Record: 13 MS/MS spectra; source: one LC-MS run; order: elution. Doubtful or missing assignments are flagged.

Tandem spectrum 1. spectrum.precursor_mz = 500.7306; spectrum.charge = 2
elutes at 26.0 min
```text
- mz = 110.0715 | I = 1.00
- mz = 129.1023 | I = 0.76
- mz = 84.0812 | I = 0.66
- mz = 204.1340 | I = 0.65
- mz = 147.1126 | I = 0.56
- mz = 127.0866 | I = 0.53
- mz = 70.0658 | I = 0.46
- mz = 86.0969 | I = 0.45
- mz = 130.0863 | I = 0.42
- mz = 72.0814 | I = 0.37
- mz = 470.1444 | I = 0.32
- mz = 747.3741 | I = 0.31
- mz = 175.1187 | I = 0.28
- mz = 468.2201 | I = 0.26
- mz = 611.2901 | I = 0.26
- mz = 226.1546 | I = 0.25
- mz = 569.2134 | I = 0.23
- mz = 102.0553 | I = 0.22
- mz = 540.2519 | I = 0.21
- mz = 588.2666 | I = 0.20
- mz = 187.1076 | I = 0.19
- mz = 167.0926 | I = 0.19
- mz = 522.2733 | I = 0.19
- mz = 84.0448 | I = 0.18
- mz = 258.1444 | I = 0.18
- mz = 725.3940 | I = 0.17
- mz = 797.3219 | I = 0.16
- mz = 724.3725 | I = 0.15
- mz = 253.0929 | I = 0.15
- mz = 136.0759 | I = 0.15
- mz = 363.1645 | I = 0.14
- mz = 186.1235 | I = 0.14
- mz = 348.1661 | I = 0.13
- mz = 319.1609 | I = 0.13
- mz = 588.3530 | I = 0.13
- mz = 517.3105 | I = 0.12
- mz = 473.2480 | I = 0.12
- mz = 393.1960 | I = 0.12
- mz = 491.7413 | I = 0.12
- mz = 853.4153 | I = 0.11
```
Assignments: y1 +K = 147.1126, y2 +G = 204.1340, y3 +D = 319.1609, y6 +H(+57.02)VI = 725.3940, b3 +DC(+57.02)H(+57.02) = 470.1444, b4 +V = 569.2134, b6 +ID = 797.3219, y1-H2O = 129.1023, y1-NH3 = 130.0863, y2-H2O = 186.1235, y2-NH3 = 187.1076, immonium V = 72.0814, immonium K-NH3 = 84.0812, immonium L/I = 86.0969, immonium H = 110.0715
Potential peptides:
1. DC(+57.02)H(+57.02)VIDGK, probability 0.75
2. other, probability 0.25
Neutral mass: 999.447 Da

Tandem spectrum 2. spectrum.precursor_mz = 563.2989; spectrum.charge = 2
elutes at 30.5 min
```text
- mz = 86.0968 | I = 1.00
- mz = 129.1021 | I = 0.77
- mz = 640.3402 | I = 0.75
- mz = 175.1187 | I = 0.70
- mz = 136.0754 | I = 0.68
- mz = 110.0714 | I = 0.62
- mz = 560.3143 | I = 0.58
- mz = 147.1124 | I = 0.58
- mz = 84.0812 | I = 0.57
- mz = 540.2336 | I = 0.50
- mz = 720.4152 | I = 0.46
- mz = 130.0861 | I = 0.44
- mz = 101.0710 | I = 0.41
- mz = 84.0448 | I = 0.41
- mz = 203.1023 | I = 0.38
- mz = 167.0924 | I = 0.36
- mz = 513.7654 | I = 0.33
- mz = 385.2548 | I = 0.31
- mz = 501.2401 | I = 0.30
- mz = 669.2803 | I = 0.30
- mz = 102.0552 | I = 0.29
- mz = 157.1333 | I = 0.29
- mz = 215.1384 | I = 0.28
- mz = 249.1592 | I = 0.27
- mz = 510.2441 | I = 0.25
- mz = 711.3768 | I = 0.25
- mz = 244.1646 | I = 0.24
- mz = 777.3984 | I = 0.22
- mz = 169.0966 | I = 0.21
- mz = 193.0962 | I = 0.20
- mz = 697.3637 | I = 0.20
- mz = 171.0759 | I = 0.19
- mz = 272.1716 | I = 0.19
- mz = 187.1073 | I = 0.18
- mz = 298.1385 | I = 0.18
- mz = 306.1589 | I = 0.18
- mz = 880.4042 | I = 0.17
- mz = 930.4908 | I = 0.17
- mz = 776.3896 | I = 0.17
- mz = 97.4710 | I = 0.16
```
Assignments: y1 +K = 147.1124, y5 = 697.3637, y8++ +SEL = 513.7654, b2 +VS = 187.1073, b7 = 880.4042, y1-H2O = 129.1021, y1-NH3 = 130.0861, b2-H2O = 169.0966, b3-H2O = 298.1385, immonium E-H2O = 84.0448, immonium K-NH3 = 84.0812, immonium L/I = 86.0968, immonium Q = 101.0710, immonium E = 102.0552, immonium H = 110.0714
Potential peptides:
1. VSELH(+57.02)QEVK, probability 0.55
2. VSELHQE(+57.02)VK, probability 0.10
3. other, probability 0.35
The fragments leave the site open.
Neutral mass: 1124.583 Da

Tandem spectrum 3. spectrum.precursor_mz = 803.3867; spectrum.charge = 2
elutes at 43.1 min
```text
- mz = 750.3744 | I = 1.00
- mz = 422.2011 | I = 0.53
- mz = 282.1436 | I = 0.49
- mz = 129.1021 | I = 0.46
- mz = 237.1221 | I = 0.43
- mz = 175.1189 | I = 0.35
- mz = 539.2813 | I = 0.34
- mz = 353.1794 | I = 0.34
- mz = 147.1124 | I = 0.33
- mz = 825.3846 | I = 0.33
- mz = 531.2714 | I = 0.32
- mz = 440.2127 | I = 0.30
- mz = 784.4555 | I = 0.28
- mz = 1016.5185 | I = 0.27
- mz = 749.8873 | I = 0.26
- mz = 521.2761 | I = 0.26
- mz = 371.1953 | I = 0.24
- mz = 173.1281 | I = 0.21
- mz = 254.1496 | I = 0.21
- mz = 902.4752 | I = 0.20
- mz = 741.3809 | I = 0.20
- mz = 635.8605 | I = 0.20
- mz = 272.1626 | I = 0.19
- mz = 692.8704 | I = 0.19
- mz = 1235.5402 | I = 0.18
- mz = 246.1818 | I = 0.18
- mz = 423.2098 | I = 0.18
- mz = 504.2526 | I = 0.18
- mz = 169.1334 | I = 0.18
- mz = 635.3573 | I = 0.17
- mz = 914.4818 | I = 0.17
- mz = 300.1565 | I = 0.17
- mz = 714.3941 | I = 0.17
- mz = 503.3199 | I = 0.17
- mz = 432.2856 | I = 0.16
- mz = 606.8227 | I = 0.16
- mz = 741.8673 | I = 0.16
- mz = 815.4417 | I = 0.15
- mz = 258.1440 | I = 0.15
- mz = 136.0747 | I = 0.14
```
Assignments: y1 +K = 147.1124, y4 +PEM = 504.2526, y7 +PHS = 825.3846, y1-H2O = 129.1021, a2 = 173.1281
Potential peptides:
1. SLTEAAAHPHSPEMK, probability 0.40
2. other, probability 0.60
Neutral mass: 1604.759 Da

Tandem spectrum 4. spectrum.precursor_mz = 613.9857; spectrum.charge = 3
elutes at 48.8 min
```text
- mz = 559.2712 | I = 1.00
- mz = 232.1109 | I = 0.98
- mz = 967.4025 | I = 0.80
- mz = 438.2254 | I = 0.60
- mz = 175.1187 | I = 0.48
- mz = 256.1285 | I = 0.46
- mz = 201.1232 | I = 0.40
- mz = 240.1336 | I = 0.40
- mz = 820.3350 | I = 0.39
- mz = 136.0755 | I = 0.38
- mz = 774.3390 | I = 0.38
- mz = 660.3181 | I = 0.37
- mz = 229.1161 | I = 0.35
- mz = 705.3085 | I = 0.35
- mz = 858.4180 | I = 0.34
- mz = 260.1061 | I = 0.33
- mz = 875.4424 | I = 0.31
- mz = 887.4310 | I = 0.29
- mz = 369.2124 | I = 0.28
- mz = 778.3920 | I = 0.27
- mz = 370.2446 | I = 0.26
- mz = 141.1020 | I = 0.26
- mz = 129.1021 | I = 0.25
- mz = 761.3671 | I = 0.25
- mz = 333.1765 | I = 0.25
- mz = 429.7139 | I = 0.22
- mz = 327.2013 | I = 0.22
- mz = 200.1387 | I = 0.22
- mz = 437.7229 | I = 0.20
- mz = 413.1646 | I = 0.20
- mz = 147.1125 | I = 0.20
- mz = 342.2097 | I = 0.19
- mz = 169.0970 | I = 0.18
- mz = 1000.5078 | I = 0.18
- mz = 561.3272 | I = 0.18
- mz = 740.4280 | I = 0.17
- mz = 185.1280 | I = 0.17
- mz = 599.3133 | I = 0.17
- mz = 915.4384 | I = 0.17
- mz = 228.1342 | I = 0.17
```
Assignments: y1 +K = 147.1125, y3 +AD = 333.1765, y5 +PE = 559.2712, y6 +T = 660.3181, y7 +T = 761.3671, y8 +P = 858.4180, y8++ = 429.7139, y9 +G = 915.4384, b3 +AK(+57.02)I = 370.2446, b6++ +IAE = 342.2097, b7 +G = 740.4280, y1-H2O = 129.1021, b2-NH3 = 240.1336, int(GPT) = 256.1285, int(PEAD) = 413.1646
Potential peptides:
1. AK(+57.02)IIAEGANGPTTPEADK, probability 0.35
2. (+57.02)-AKIIAEGANGPTTPEADK, probability 0.25
3. other, probability 0.40
The fragments leave the site open.
Neutral mass: 1838.935 Da

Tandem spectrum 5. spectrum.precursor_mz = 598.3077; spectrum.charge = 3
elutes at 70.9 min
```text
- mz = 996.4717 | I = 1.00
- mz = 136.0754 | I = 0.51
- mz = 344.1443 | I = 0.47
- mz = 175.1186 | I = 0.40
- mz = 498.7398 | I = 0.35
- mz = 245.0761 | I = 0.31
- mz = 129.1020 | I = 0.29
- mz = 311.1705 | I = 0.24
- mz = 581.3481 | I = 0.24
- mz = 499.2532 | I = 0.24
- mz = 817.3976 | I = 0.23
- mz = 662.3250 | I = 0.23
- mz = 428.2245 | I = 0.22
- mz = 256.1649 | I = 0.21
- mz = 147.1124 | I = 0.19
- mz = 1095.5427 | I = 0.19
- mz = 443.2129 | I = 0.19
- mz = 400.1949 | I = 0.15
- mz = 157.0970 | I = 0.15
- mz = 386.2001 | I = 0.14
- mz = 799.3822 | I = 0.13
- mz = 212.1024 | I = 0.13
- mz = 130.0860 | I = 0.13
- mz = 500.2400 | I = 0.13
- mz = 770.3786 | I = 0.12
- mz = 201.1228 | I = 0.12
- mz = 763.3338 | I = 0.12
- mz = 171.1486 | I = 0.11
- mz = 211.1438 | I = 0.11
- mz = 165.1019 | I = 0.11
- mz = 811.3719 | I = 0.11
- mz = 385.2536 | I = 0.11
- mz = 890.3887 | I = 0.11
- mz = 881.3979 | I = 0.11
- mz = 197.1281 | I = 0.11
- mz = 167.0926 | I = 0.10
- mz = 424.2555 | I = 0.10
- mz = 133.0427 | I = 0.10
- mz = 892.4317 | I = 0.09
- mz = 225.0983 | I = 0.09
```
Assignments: y1 +K = 147.1124, y3 +H(+57.02)S = 428.2245, y6 +DQV = 770.3786, y8 +PE = 996.4717, y8++ = 498.7398, y9 +V = 1095.5427, y11++ +EV = 662.3250, b2 +VG = 157.0970, b3 +V = 256.1649, y1-NH3 = 130.0860, a2 = 129.1020, int(VDE) = 344.1443, int(VVDE) = 443.2129, int(PEDQVH(+57.02)) = 763.3338
Potential peptides:
1. VGVVDEVVPEDQVH(+57.02)SK, probability 0.75
2. other, probability 0.25
Neutral mass: 1791.901 Da

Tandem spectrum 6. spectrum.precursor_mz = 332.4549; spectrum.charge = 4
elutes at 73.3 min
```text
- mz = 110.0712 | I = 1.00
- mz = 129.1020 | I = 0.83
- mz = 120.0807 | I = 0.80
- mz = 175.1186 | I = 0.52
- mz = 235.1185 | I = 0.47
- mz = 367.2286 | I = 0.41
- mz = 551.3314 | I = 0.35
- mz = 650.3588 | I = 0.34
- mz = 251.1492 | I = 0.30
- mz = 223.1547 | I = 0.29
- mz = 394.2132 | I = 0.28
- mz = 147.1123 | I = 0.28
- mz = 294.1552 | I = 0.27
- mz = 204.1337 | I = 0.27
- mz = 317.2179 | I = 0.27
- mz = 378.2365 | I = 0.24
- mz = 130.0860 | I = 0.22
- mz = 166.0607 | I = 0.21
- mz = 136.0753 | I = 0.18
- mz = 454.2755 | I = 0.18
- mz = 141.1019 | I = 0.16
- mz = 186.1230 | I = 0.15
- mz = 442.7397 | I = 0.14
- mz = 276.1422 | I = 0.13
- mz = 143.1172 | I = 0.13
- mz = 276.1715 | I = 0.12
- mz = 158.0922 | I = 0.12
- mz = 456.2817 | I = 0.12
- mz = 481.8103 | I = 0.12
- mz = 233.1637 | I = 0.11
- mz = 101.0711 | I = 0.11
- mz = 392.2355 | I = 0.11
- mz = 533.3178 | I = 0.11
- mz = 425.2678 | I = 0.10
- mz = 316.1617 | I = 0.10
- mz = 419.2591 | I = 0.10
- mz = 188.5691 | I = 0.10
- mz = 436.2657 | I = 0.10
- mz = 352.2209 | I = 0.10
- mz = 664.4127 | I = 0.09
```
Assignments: y1 +K = 147.1123, y2 +G = 204.1337, y3 +L = 317.2179, y4 +H = 454.2755, y5 +P = 551.3314, y5++ = 276.1715, y6 +L = 664.4127, y7++ +K(+57.02) = 425.2678, y8++ +I = 481.8103, y9+++ +H = 367.2286, y11+++ +GV = 419.2591, y1-H2O = 129.1020, y1-NH3 = 130.0860, y2-H2O = 186.1230, y4-H2O = 436.2657, a2 = 101.0711, int(GVH) = 294.1552, int(K(+57.02)LPH) = 533.3178, immonium H = 110.0712
Potential peptides:
1. AGVHIK(+57.02)LPHLGK, probability 0.80
2. (+57.02)-AGVHIKLPHLGK, probability 0.05
3. other, probability 0.15
The fragments leave the site open.
Neutral mass: 1325.790 Da

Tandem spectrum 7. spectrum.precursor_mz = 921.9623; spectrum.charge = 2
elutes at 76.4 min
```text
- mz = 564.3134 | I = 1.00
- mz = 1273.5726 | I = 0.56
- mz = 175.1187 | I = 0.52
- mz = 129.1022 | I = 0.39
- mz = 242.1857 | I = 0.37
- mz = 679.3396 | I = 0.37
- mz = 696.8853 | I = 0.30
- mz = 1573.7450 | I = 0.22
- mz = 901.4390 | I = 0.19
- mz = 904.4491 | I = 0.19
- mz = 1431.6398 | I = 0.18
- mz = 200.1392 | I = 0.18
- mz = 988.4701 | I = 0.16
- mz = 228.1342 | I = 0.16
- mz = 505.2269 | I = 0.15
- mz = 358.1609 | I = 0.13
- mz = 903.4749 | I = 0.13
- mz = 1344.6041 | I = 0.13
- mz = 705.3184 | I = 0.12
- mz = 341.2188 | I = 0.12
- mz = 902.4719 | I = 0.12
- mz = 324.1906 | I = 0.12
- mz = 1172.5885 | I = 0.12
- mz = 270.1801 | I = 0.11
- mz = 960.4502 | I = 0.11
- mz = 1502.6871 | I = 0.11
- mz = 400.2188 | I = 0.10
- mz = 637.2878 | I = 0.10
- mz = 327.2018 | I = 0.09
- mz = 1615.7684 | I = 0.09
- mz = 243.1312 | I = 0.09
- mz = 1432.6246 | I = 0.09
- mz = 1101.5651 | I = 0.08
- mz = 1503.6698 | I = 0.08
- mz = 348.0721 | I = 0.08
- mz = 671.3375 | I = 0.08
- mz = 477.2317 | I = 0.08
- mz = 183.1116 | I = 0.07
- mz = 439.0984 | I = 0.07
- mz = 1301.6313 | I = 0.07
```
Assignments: y5 = 705.3184, y7 +PV = 901.4390, y8 +S = 988.4701, y10 +AL = 1172.5885, y11 +E = 1301.6313, y14 +GSQ = 1573.7450, b2 +(+57.02)-VL = 270.1801, b3 +G = 327.2018, b6 +SQE = 671.3375, a1 = 129.1022, a2 = 242.1857
Potential peptides:
1. (+57.02)-VLGSQEALSPVHYEEK, probability 0.60
2. other, probability 0.40
Neutral mass: 1841.910 Da

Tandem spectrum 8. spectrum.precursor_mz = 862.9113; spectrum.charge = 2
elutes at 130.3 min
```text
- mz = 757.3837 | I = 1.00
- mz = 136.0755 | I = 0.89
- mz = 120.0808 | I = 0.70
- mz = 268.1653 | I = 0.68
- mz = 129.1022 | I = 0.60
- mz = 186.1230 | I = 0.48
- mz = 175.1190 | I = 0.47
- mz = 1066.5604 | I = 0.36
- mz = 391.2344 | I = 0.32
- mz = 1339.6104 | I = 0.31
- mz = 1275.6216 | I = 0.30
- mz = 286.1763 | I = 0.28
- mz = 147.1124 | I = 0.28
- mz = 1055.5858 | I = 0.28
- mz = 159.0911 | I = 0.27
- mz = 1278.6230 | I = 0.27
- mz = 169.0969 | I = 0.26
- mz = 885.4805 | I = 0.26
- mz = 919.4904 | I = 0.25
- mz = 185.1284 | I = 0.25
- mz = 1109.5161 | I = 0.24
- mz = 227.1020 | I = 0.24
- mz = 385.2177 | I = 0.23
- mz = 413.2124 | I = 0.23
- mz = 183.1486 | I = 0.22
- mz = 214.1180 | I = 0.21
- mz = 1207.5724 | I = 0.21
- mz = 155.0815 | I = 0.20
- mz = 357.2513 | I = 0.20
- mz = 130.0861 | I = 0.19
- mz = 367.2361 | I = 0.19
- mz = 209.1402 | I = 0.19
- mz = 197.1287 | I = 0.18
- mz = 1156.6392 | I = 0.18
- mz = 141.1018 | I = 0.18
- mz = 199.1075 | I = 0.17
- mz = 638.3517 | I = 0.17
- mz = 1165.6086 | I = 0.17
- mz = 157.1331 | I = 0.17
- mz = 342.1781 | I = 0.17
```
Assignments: y1 +K = 147.1124, y3 +PF = 391.2344, y9 = 919.4904, y10 +F = 1066.5604, y11 +V = 1165.6086, y1-H2O = 129.1022, y1-NH3 = 130.0861, immonium F = 120.0808
Potential peptides:
1. (+57.02)-DSDGQVFGALASEPFK, probability 0.20
2. DSD(+57.02)GQVFGALASEPFK, probability 0.05
3. D(+57.02)SDGQVFGALASEPFK, probability 0.05
4. other, probability 0.70
The fragments leave the site open.
Neutral mass: 1723.808 Da

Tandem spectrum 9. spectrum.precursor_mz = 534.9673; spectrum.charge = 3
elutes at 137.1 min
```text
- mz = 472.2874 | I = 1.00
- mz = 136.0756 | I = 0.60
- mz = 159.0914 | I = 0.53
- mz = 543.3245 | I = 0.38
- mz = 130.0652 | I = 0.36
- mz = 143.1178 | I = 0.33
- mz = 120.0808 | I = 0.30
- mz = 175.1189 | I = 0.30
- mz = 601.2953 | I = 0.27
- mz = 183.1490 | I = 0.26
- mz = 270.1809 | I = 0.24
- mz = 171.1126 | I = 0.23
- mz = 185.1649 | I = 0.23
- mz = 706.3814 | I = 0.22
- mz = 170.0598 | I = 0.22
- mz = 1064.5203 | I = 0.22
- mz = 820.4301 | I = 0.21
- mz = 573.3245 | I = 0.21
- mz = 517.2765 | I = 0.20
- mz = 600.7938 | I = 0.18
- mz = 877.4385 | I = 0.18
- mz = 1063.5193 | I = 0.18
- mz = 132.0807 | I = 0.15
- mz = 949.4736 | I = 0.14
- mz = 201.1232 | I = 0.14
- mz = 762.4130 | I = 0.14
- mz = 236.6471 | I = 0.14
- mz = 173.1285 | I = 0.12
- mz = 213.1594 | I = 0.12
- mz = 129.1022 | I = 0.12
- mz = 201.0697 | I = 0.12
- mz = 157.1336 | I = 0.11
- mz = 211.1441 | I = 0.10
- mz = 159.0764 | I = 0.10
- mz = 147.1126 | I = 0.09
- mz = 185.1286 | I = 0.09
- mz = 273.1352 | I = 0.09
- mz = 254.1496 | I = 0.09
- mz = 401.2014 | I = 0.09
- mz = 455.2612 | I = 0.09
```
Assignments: y1 +R = 175.1189, y4 +PLS = 472.2874, y4++ = 236.6471, y5 +A = 543.3245, y6 +Y = 706.3814, y7 +N = 820.4301, y8 +E = 949.4736, b2 +GL = 171.1126, b3 +V = 270.1809, y4-NH3 = 455.2612, a2 = 143.1178, int(IA-CO) = 157.1336, int(AS) = 159.0764, int(SL-CO) = 173.1285, int(PL-CO) = 183.1490, int(IA) = 185.1286, int(LV-CO) = 185.1649, int(SL) = 201.1232, int(PL) = 211.1441, int(LV) = 213.1594, int(ASLE) = 401.2014, immonium Y = 136.0756
Potential peptides:
1. GLVIASLENYAPLSR, probability 0.99
Modifications: none | Theoretical neutral mass: 1601.8777 Da | Mass error: +1.5 ppm | Matched intensity: 59% | Neutral mass: 1601.880 Da | Residues whose order the peaks leave open: G1-L2, I4-L7, P12-S14

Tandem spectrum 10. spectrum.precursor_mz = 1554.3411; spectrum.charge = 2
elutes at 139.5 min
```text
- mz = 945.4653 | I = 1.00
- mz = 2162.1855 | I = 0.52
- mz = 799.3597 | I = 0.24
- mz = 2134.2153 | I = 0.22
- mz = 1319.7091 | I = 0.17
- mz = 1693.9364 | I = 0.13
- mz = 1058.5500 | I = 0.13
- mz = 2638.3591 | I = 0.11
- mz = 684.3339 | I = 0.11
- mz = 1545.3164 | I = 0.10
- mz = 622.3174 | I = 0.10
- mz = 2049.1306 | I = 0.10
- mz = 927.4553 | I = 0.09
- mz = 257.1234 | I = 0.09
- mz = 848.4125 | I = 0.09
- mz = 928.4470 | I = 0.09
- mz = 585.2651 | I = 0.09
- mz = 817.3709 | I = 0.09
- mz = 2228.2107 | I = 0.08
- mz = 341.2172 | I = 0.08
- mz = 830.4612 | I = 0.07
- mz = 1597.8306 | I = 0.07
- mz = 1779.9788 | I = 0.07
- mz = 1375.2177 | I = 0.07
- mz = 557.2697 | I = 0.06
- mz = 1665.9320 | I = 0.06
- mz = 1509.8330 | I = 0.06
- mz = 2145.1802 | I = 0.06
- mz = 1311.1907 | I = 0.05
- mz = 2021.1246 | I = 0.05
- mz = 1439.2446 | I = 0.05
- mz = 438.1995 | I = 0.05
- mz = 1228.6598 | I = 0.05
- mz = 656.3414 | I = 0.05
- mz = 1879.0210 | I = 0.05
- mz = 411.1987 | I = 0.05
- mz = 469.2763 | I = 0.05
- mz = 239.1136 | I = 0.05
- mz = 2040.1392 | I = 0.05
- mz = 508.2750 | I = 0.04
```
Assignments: y4 = 508.2750, y5 +N = 622.3174, y7 +PE = 848.4125, y8 +P = 945.4653, y9 +L = 1058.5500, y11 +GI = 1228.6598, y14 +PAL = 1509.8330, y15 +R = 1665.9320, y16 +N = 1779.9788, y18 +FI = 2040.1392, y20 +ST = 2228.2107, y24 = 2638.3591, y24++ = 1319.7091, b3 +LVQ = 341.2172, b4 +Q = 469.2763, b14 = 1597.8306, b17 +PAL = 1879.0210, b19 +GI = 2049.1306, b20 +L = 2162.1855, y8-H2O = 927.4553, y8-NH3 = 928.4470, y24-NH3++ = 1311.1907, y25-NH3++ = 1375.2177, y26-NH3++ = 1439.2446, b20-NH3 = 2145.1802, a19 = 2021.1246, a20 = 2134.2153, parent-NH3++ = 1545.3164, int(QQ) = 257.1234, int(PQNA) = 411.1987, int(PPEN) = 438.1995, int(PPENF) = 585.2651, int(PPENFV) = 684.3339
Potential peptides:
1. LVQQPQNASTFINRPALGILPPENFVDK as its M+1 isotope, probability 0.90
Modifications: none | Theoretical neutral mass: 3105.6611 Da | Matched intensity: 86% | Neutral mass: 3106.668 Da (M+1 peak) | Residues whose order the peaks leave open: L1-Q3, P5-A8, S9-T10, F11-I12, P15-L17, G18-I19, P22-E23, F25-K28

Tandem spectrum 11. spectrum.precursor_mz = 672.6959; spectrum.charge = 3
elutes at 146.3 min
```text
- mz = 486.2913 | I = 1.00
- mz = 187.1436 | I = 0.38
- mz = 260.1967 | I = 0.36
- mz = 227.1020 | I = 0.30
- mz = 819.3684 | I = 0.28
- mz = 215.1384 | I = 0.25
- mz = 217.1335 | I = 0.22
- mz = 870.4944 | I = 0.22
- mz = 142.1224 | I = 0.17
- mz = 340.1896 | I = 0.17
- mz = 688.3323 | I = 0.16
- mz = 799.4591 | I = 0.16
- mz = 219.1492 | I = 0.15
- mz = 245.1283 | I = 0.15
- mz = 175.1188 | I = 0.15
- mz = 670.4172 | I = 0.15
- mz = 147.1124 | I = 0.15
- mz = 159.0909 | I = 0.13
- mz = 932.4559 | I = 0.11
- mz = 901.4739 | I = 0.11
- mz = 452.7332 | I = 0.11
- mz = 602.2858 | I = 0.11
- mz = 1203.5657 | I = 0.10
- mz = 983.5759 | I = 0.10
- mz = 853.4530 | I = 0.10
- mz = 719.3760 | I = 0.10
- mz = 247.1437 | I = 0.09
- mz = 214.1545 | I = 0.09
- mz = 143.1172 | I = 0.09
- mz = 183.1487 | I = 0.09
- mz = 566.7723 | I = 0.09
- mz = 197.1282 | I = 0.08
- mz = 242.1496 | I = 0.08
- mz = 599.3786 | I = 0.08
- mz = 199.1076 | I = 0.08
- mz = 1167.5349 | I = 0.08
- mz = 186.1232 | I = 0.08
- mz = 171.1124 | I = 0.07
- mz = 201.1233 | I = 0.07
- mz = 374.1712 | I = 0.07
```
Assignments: y1 +K = 147.1124, y2 +L = 260.1967, y4 +PE = 486.2913, y5 +I = 599.3786, y6 +A = 670.4172, y7 +E = 799.4591, y8 +A = 870.4944, y9 +I = 983.5759, y15++ = 901.4739, b2 +IT = 215.1384, b2-H2O = 197.1282, a2 = 187.1436, int(TP-CO) = 171.1124, int(TP) = 199.1076, int(PF-CO) = 217.1335, int(PE) = 227.1020, int(PF) = 245.1283, int(PFE) = 374.1712, int(PFEEK(+57.02)) = 688.3323, int(PFEEK(+57.02)M) = 819.3684
Potential peptides:
1. ITPFEEK(+57.02)MIAEAIPELK, probability 0.45
2. ITPFEE(+57.02)KMIAEAIPELK, probability 0.10
3. ITPFE(+57.02)EKMIAEAIPELK, probability 0.10
4. ITPFEEKM(+57.02)IAEAIPELK, probability 0.05
5. other, probability 0.30
The fragments leave the site open.
Neutral mass: 2015.066 Da

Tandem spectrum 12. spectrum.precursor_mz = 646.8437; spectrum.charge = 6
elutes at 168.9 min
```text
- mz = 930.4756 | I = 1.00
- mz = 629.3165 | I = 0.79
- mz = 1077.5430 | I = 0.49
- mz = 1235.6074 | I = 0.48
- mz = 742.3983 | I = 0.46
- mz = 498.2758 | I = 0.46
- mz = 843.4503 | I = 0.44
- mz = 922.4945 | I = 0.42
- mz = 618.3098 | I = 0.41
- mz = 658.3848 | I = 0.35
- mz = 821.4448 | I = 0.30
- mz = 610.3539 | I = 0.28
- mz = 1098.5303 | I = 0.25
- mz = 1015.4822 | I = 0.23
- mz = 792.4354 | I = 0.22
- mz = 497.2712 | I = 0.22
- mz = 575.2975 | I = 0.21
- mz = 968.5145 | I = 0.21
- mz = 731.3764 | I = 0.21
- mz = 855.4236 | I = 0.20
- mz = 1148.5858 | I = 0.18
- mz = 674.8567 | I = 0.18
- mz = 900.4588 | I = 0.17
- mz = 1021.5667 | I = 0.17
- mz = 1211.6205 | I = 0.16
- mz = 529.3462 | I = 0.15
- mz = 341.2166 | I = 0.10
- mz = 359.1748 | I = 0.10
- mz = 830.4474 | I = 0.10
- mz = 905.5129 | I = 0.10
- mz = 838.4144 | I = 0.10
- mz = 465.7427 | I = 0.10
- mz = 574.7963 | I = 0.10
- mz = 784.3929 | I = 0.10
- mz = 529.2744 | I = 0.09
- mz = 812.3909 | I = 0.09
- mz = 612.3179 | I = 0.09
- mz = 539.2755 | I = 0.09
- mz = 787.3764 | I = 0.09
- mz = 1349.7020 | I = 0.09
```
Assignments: y4 = 498.2758, y5 +M = 629.3165, y6 +I = 742.3983, y7 +T = 843.4503, y8 +S = 930.4756, y8++ = 465.7427, y9 +F = 1077.5430, y9++ = 539.2755, y10 +A = 1148.5858, y10++ = 574.7963, y11 +S = 1235.6074, y11++ = 618.3098, y12++ +I = 674.8567, b7 = 731.3764, int(NLL) = 341.2166, int(NLM) = 359.1748, int(PLTAN) = 497.2712, int(PLTANL) = 610.3539, y10++ isotope = 575.2975
Potential peptides:
1. FSPLTANLMNLLAENGRLGNTQGIISAFSTIMSVHR as its M+2 isotope, probability 0.70
2. FSPLTANLMNLLAEN(+0.98)GRLGNTQGIISAFSTIMSVHR as its M+1 isotope, probability 0.10
3. other, probability 0.20
A deamidated peptide is hard to tell from a heavier isotope of the unmodified one.
Neutral mass: 3875.019 Da (M+2 peak)

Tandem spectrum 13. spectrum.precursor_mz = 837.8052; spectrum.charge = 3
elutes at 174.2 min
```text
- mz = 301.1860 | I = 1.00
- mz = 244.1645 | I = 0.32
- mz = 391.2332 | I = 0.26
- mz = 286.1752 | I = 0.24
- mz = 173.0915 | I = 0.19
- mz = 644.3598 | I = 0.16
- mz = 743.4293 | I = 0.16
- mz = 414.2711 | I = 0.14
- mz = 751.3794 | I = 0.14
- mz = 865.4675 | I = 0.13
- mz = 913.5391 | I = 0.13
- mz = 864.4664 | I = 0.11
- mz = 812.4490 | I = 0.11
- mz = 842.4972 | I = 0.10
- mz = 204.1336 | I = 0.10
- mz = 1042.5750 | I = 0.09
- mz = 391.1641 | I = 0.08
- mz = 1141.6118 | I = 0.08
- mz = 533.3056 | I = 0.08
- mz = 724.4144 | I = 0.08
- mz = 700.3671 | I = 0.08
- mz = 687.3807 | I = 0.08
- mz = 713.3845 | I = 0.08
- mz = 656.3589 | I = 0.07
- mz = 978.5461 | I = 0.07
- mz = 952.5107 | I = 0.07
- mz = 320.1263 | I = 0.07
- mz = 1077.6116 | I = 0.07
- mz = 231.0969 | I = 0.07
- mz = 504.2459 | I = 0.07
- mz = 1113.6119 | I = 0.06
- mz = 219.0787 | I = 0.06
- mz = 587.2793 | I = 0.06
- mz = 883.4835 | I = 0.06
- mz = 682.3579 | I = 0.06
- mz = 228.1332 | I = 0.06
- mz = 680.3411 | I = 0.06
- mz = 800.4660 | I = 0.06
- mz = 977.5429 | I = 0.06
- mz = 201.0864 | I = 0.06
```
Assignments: none made
Potential peptides: none found
Neutral mass: 2510.394 Da

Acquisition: This one is from Mus musculus. Sample details: genotype: wild type. The digestion used trypsin. Note that the data were acquired on Q Exactive Plus with HCD fragmentation.